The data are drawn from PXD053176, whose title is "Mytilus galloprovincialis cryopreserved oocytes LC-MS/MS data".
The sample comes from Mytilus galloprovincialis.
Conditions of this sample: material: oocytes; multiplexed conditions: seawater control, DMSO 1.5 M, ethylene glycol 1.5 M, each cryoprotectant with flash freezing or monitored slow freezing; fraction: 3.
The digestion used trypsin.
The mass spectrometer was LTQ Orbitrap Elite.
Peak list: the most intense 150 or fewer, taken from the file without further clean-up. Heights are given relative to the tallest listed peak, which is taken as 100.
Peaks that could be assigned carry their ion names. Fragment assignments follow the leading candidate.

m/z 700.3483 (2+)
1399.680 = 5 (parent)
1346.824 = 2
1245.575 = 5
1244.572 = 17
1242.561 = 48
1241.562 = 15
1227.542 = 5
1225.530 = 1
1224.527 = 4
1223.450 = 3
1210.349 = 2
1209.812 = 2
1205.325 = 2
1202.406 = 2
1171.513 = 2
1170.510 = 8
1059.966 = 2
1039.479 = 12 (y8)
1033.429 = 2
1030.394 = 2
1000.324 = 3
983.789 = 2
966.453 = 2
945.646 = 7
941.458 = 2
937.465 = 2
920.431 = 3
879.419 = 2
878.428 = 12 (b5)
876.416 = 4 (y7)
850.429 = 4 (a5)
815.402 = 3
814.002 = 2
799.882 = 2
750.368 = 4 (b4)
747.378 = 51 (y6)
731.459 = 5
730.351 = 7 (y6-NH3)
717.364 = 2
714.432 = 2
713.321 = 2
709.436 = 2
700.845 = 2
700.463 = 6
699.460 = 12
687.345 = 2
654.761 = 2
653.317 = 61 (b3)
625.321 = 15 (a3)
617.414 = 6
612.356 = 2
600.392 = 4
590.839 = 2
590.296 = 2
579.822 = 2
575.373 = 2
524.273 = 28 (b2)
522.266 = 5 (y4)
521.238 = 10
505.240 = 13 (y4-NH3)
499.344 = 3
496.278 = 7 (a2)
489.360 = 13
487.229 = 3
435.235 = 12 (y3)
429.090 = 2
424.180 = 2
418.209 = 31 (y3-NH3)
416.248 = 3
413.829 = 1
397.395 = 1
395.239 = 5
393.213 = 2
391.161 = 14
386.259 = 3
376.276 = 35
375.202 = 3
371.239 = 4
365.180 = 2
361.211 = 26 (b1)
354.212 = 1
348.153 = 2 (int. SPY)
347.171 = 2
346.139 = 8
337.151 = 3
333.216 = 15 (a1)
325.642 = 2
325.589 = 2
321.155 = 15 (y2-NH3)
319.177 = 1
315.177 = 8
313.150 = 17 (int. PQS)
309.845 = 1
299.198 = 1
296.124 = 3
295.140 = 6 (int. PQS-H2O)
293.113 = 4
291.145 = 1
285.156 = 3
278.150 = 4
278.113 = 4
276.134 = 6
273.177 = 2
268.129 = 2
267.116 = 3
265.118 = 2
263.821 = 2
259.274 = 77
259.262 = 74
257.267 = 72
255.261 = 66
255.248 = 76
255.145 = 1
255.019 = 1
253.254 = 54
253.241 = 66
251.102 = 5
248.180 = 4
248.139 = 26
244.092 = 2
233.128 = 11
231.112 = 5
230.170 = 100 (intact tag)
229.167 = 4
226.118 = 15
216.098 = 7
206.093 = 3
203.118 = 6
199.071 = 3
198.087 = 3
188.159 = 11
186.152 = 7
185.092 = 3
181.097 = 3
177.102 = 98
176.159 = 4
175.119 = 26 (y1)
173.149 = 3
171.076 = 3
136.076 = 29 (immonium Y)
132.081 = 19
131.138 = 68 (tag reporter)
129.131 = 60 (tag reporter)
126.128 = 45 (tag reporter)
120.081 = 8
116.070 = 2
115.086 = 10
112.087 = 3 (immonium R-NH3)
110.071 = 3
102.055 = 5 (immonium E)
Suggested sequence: (tmt)-MYEPQSPYR (almost certain)
Formula: C60[13C]4H95N14[15N]O18S
Calculated mass: 1398.6805 Da
Precursor error: +1.1 ppm
Matched intensity: 38%
Backbone bonds with an ion: 7 of 8
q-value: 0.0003
From protein: Large ribosomal subunit protein mL51 (MGAL_10B061074, A0A8B6FV54)
Location: 77-85
Order not fixed by the main ion series: P7-Y8